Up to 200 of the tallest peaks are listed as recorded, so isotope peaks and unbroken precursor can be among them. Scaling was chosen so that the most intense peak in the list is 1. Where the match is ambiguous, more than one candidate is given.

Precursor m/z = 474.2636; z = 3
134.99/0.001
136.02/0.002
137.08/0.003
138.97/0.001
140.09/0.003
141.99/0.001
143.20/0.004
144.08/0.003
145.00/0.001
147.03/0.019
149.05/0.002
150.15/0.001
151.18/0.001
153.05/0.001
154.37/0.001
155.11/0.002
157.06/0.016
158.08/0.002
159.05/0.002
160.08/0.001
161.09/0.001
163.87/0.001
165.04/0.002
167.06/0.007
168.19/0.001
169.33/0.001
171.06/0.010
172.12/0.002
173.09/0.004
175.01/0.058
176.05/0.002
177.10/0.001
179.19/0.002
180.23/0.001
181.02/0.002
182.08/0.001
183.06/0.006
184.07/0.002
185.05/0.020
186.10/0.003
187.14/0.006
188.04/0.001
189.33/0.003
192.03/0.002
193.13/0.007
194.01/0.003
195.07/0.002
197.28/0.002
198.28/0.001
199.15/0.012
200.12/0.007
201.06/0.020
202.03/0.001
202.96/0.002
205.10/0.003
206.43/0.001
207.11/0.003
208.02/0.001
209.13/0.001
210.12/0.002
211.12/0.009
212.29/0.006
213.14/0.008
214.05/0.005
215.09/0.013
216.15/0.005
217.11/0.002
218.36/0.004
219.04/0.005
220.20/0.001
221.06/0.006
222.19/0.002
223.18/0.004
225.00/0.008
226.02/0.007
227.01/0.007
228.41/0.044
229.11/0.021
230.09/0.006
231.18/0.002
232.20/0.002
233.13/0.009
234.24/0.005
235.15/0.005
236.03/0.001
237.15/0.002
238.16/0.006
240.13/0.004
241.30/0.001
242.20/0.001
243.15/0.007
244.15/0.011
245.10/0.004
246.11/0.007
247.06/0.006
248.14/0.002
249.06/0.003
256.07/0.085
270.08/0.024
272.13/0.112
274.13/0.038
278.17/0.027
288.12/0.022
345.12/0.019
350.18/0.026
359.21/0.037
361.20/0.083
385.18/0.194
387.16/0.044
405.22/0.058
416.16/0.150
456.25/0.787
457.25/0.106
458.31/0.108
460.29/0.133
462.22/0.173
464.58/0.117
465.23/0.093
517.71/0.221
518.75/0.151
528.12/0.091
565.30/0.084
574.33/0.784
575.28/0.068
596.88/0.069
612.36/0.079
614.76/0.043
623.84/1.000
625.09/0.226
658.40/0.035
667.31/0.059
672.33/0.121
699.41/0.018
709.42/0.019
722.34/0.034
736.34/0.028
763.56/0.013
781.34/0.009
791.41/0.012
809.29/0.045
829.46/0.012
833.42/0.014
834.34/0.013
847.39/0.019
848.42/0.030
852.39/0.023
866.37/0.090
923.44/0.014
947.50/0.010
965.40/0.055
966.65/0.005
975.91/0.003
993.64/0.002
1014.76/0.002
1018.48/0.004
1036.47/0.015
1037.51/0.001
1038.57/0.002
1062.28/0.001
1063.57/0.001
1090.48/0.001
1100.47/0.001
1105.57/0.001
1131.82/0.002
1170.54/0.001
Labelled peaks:
- 272.13: y2 +PR
- 385.18: y3 +L
- 456.25: y4 +A
- 278.17: y5^2 +V
- 612.36: y6 +G
- 350.18: y7^2 +S
- 517.71: y10^2 +E(+21.98)AL
- 574.33: y11^2 +L
- 667.31: y13^2 +SV
- 274.13: b3 +SSV
- 387.16: b4 +L
- 722.34: b7 +E(+21.98)AL
- 809.29: b8 +S
- 405.22: b8^2
- 866.37: b9 +G
- 965.40: b10 +V
- 565.30: y11-H2O^2
- 658.40: y13-H2O^2
- 256.07: b3-H2O
- 848.42: b9-H2O
- 359.21: a4
- 623.84: y12^2 or b13^2
- 457.25: y4 M+1
Ranking:
1. SSVLEALSGVALPR + a sodium ion in place of a proton (+21.982 Da) (site open) [90%]

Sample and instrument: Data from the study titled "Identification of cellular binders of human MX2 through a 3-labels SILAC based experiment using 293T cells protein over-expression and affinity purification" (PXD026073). Sample from Homo sapiens. SILAC-labelled 293T cells transfected with tagged constructs; streptavidin affinity purification; pooled samples on SDS-PAGE, in-gel trypsin digestion; nanoLC C18 reversed phase, Orbitrap Velos Pro, data-dependent Top20 CID. Sample details: strain: 293T; material: cell lysate; extract: streptavidin affinity purification. The proteins were cleaved with trypsin. The instrument in this experiment was LTQ Orbitrap Velos. Fragment masses are of low resolution, good to about 0.5 m/z.